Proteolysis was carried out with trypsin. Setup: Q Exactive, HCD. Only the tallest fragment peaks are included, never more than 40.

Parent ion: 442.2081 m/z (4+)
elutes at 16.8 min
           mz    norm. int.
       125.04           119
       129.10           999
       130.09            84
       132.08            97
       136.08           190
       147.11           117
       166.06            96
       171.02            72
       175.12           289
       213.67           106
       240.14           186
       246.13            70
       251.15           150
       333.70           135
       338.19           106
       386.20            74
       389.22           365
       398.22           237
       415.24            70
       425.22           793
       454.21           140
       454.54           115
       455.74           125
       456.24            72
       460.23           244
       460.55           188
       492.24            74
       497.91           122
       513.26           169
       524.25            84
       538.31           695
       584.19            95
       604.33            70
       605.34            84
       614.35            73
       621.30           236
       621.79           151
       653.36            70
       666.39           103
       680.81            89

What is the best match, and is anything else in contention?
#1 NC[+57.0215]IHTDDDEKISYR: secure

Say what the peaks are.
425.22 y3 | 538.31 y4 | 389.22 y6-H2O++ | 175.12 y1 | 398.22 y6++ | 621.30 y10++ | 136.08 immonium Y | 513.26 y8++ | 251.15 int. IH | 333.70 y5++ | 455.74 y7++ | 497.91 y12+++ | 338.19 y2 | 666.39 y5 | 680.81 y11-H2O++